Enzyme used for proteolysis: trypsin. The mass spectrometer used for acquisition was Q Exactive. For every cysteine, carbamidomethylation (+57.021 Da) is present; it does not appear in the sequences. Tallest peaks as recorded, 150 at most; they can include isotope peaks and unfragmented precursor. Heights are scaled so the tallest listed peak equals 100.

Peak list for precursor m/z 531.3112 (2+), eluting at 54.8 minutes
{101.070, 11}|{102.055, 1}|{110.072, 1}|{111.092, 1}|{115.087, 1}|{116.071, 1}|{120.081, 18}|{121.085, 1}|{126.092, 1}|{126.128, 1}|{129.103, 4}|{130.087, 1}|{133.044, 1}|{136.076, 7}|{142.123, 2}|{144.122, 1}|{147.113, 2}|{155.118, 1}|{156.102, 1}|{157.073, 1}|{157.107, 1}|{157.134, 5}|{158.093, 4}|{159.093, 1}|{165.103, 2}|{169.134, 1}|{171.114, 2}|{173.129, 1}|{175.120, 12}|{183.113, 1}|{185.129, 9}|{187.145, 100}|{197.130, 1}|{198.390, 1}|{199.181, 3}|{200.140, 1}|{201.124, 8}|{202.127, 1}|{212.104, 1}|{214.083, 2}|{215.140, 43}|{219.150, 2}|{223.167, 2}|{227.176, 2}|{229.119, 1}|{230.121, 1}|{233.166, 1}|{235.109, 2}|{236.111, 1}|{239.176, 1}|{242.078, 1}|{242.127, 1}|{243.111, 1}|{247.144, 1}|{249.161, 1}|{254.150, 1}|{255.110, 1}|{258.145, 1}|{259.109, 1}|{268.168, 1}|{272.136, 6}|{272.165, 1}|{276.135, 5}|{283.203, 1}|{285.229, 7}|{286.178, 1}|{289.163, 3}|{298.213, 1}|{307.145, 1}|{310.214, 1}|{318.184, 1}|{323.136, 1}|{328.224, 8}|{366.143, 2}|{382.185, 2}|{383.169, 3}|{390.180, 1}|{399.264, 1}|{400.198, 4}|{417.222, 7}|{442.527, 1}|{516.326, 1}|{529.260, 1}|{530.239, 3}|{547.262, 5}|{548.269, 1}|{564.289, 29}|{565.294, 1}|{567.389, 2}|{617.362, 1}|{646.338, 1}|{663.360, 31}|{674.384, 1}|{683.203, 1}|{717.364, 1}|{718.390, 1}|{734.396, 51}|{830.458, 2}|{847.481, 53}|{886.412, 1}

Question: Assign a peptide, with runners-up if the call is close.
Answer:
1. TLLAVFQNR, 0.99

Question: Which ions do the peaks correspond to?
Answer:
immonium Q	101.070
immonium F	120.081
immonium F iso1	121.085
y1-H2O	157.107
int(LA-CO)	157.134
y1-NH3	158.093
int(AV)	171.114
y1	175.120
int(LA)	185.129
a2	187.145
b2-H2O	197.130
int(LL-CO)	199.181
b2	215.140
int(VF-CO)	219.150
int(LL)	227.176
int(QN)	243.111
int(VF)	247.144
y2-NH3	272.136
int(FQ)	276.135
y2	289.163
int(LLA)	298.213
b3-H2O	310.214
int(AVF)	318.184
b3	328.224
int(FQN)	390.180
b4	399.264
y3-NH3	400.198
y3	417.222
y4-NH3	547.262
y4-NH3 iso1	548.269
y4	564.289
y4 iso1	565.294
y5-NH3	646.338
y5	663.360
y6-NH3	717.364
y6	734.396
y7-NH3	830.458
y7	847.481